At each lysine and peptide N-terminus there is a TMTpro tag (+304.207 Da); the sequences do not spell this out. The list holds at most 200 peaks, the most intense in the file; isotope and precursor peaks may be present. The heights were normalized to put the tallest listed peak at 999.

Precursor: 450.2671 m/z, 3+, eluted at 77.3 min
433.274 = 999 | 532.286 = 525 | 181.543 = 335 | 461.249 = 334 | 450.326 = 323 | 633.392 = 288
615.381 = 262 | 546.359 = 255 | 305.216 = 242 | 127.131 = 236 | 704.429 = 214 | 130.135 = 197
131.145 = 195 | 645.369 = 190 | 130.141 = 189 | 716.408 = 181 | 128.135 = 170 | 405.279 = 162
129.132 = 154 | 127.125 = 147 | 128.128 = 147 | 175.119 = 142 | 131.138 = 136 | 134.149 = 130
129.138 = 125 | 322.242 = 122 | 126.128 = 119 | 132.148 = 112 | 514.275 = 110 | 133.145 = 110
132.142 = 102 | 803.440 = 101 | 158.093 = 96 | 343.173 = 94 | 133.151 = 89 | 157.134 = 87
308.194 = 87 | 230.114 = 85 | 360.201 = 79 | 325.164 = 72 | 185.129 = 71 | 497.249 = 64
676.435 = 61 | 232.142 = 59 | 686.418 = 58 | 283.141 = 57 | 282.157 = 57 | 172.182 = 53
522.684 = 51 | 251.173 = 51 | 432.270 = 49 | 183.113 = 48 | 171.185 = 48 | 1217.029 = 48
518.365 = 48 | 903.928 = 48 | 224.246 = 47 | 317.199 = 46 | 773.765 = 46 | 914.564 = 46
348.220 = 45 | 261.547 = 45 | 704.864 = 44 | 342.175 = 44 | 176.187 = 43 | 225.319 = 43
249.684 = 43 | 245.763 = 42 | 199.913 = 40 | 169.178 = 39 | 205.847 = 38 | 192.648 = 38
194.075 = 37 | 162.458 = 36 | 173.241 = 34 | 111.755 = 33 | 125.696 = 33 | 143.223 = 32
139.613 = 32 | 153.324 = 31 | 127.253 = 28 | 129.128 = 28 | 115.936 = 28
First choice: QISAIATQGR
Match probability: 99%
Molecular formula: C51[13C]7H102N16[15N]2O18
Calculated mass: 1347.7795 Da
Error: -0.0 ppm
Explained intensity: 74%
Bonds covered: 9 of 9
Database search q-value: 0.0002
Protein: Contactin-associated protein-like 2 (Cntnap2, Q9CPW0)
Position in protein: 94-103
Species: Mus musculus
Neutral mass: 1347.779 Da
Stretches of unproven order: none
Peak labels: reporter ion at 126.128; reporter ion at 127.125; reporter ion at 127.131; reporter ion at 128.128; reporter ion at 128.135; reporter ion at 129.128; reporter ion at 129.132; reporter ion at 129.138; reporter ion at 130.135; reporter ion at 130.141; reporter ion at 131.138; reporter ion at 131.145; reporter ion at 132.142; reporter ion at 132.148; reporter ion at 133.145; reporter ion at 133.151; reporter ion at 134.149; internal AI-CO at 157.134; y1-NH3 at 158.093; y1 at 175.119; internal AI at 185.129; internal TQ at 230.114; y2 at 232.142; whole tag at 305.216; y3-NH3 at 343.173; y3 at 360.201; a1 at 405.279; b1 at 433.274; y4 at 461.249; y5-H2O at 514.275; a2 at 518.365; y5 at 532.286; b2 at 546.359; b3-H2O at 615.381; b3 at 633.392; y6 at 645.369; a4 at 676.435; b4-H2O at 686.418; b4 at 704.429; y7 at 716.408; y8 at 803.440

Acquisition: Taxon: Mus musculus. The study asks whether chronic fluoxetine treatment in young adulthood changes the synaptic proteome of the cerebral cortex in the Ts65Dn Down syndrome mouse model compared with euploid littermates. Male trisomic and euploid mice received fluoxetine or water from 28 to 88 days of age (4 per group), and synaptic fractions were compared by multiplexed quantitative proteomics. Experimental condition: strain: Ts65Dn x B6C3F1 offspring; material: cerebral cortex synaptic fraction; extract: Triton-insoluble synaptic fraction. Enzymatic digestion was performed using trypsin. Spectrometer: Orbitrap Fusion.